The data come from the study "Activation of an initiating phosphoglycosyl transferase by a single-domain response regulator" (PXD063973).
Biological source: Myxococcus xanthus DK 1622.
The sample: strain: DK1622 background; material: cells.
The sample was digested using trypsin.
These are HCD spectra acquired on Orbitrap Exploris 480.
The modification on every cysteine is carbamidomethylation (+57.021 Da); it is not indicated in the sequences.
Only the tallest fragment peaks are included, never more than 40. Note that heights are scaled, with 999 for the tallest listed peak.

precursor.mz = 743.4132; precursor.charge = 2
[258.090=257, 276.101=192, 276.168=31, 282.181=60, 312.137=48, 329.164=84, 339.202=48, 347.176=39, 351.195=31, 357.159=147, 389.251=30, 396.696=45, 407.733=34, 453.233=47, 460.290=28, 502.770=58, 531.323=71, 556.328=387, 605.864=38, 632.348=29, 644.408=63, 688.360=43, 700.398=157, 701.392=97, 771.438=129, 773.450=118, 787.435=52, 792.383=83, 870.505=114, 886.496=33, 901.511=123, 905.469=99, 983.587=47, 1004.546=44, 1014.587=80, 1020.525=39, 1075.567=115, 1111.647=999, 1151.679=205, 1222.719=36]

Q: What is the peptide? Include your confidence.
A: GMSVPLQELAALTR
Probability: 90%
Competing matches: none

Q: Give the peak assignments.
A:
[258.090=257 b3-H2O, 276.101=192 b3, 276.168=31 y2, 282.181=60 unassigned, 312.137=48 unassigned, 329.164=84 unassigned, 339.202=48 int PLQ, 347.176=39 unassigned, 351.195=31 unassigned, 357.159=147 b4-H2O, 389.251=30 y3, 396.696=45 unassigned, 407.733=34 unassigned, 453.233=47 unassigned, 460.290=28 y4, 502.770=58 unassigned, 531.323=71 y5, 556.328=387 y10++, 605.864=38 y11++, 632.348=29 unassigned, 644.408=63 y6, 688.360=43 unassigned, 700.398=157 unassigned, 701.392=97 unassigned, 771.438=129 unassigned, 773.450=118 y7, 787.435=52 unassigned, 792.383=83 unassigned, 870.505=114 unassigned, 886.496=33 unassigned, 901.511=123 y8, 905.469=99 unassigned, 983.587=47 unassigned, 1004.546=44 unassigned, 1014.587=80 y9, 1020.525=39 unassigned, 1075.567=115 unassigned, 1111.647=999 y10, 1151.679=205 unassigned, 1222.719=36 unassigned]
Probably co-isolated: HPAVGGLCLVAPALVAPEVLSR (3+), giving 632.35 b7; 700.40 y6; 771.44 y7; 792.38 b8; 870.51 y8; 905.47 b9; 983.59 y9; 1075.57 b11; 1151.68 y11; 1222.72 y12